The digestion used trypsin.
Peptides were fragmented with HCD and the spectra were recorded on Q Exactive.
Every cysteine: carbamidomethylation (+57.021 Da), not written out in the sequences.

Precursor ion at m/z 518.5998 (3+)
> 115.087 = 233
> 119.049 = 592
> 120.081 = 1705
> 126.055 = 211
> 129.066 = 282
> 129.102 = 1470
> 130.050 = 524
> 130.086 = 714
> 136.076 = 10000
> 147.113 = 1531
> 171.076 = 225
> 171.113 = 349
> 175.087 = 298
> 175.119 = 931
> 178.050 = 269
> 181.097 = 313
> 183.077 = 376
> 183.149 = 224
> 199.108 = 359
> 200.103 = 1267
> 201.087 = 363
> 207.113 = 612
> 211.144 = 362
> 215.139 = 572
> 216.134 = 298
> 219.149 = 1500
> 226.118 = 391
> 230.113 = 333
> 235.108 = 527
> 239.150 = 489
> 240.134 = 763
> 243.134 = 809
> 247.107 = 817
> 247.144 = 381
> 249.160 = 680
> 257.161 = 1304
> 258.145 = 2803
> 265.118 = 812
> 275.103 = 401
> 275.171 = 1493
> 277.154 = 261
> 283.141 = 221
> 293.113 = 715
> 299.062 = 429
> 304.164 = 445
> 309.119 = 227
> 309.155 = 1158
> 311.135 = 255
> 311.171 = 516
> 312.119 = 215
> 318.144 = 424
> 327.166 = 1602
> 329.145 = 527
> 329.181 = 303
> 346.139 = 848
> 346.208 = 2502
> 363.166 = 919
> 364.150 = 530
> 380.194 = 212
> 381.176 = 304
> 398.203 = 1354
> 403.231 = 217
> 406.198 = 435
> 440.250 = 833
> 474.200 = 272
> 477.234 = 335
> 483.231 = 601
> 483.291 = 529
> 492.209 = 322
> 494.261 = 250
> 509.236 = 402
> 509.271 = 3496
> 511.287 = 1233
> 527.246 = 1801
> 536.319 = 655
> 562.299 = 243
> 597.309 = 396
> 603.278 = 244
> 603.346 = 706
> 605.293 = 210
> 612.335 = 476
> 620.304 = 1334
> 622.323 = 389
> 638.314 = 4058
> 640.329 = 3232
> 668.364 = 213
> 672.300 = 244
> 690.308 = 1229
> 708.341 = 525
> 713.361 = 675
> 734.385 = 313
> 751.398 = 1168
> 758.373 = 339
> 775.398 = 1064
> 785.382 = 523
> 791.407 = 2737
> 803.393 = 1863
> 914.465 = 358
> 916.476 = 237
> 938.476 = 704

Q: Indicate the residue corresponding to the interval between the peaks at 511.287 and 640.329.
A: That is a gap of 129.042, so it matches glutamate (E) (residue mass 129.043).

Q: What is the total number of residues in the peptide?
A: 13 residues in total.

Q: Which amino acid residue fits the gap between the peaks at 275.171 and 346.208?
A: Measured gap 71.037 versus residue mass 71.037: a match to alanine (A).

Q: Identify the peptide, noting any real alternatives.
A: IPTQAEYLEYAQK
Estimated confidence: 0.99

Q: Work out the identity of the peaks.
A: y1 at 147.113, y2 at 275.171, y3 at 346.208, y4 at 509.271, y5 at 638.314, y6 at 751.398, y7 at 914.465, b2 at 211.144, b4 at 440.250, b5 at 511.287, b6 at 640.329, b7 at 803.393, b8 at 916.476, y1-H2O at 129.102, y1-NH3 at 130.086, y2-H2O at 257.161, y2-NH3 at 258.145, y3-NH3 at 329.181, y5-H2O at 620.304, b5-NH3 at 494.261, b6-H2O at 622.323, b7-H2O at 785.382, a2 at 183.149, a5 at 483.291, a6 at 612.335, a7 at 775.398, int PT-CO at 171.113, int PT-H2O at 181.097, int AE-H2O at 183.077, int PT at 199.108, int QA at 200.103, int AE at 201.087, int YA-CO at 207.113, int LE-CO at 215.139, int TQ at 230.113, int YA at 235.108, int LE at 243.134, int YL-CO at 249.160, int EY-CO at 265.118, int EY-H2O at 275.103, int YL at 277.154, int EY at 293.113, int PTQ-H2O at 309.155, int QAE-H2O at 311.135, int PTQ at 327.166, int QAE at 329.145, int AEY-H2O at 346.139, int YAQ at 363.166, int AEY at 364.150, int PTQA at 398.203, int EYL at 406.198, int AEYL at 477.234, int QAEY at 492.209, int PTQAE at 527.246, int PTQAEY at 690.308, imm(Y) at 136.076

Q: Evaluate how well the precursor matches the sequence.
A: From the calculated m/z, 518.5997, an error of +0.2 ppm follows.

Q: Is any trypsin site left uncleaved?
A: There are none.

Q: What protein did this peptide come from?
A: Aconitate hydratase B (acnB, B6EL27), residues 817 to 829.